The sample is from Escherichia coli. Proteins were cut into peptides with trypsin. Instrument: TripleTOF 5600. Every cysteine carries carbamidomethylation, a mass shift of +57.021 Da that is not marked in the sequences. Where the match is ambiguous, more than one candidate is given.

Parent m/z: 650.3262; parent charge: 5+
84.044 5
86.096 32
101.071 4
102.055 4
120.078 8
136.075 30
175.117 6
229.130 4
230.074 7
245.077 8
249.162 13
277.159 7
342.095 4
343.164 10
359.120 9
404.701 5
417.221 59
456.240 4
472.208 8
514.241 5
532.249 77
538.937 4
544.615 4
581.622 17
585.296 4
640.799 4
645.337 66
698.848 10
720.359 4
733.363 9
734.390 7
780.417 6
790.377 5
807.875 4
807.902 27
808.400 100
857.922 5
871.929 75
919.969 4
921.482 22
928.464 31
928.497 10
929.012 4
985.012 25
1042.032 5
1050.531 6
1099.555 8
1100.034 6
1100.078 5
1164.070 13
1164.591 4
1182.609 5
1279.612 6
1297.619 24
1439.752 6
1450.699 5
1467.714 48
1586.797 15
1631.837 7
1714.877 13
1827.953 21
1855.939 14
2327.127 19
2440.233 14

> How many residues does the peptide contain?
27 residues long.

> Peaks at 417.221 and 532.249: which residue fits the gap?
The step is 115.028; aspartate (D) has residue mass 115.027 and matches it.

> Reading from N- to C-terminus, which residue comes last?
R = arginine.

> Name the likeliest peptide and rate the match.
  RFPLHEMRDDVAFQIINDELYLDGNAR, 99%

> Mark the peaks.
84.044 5 E-H2O immonium
86.096 32 L/I immonium
101.071 4 Q immonium
102.055 4 E immonium
120.078 8 F immonium
136.075 30 Y immonium
175.117 6 y_1
229.130 4 y_2-NH3
230.074 7 ?
245.077 8 int. DE
249.162 13 ?
277.159 7 ?
342.095 4 ?
343.164 10 int. IND
359.120 9 int. NDE
404.701 5 y_7^2
417.221 59 y_4
456.240 4 b_7^2
472.208 8 int. INDE
514.241 5 y_5-H2O
532.249 77 y_5
538.937 4 b_13^3
544.615 4 ?
581.622 17 b_14^3
585.296 4 ?
640.799 4 b_10-NH3^2
645.337 66 y_6
698.848 10 b_11^2
720.359 4 ?
733.363 9 b_18^3
734.390 7 ?
780.417 6 b_6
790.377 5 y_7-H2O
807.875 4 ?
807.902 27 b_13^2
808.400 100 y_7
857.922 5 ?
871.929 75 b_14^2
919.969 4 b_15-NH3^2
921.482 22 y_8
928.464 31 b_15^2
928.497 10 ?
929.012 4 ?
985.012 25 b_16^2
1042.032 5 b_17^2
1050.531 6 y_9
1099.555 8 b_18^2
1100.034 6 ?
1100.078 5 ?
1164.070 13 b_19^2
1164.591 4 b_9-H2O
1182.609 5 ?
1279.612 6 y_11
1297.619 24 b_10
1439.752 6 ?
1450.699 5 b_12-NH3
1467.714 48 b_12
1586.797 15 ?
1631.837 7 ?
1714.877 13 ?
1827.953 21 ?
1855.939 14 b_15
2327.127 19 b_19
2440.233 14 b_20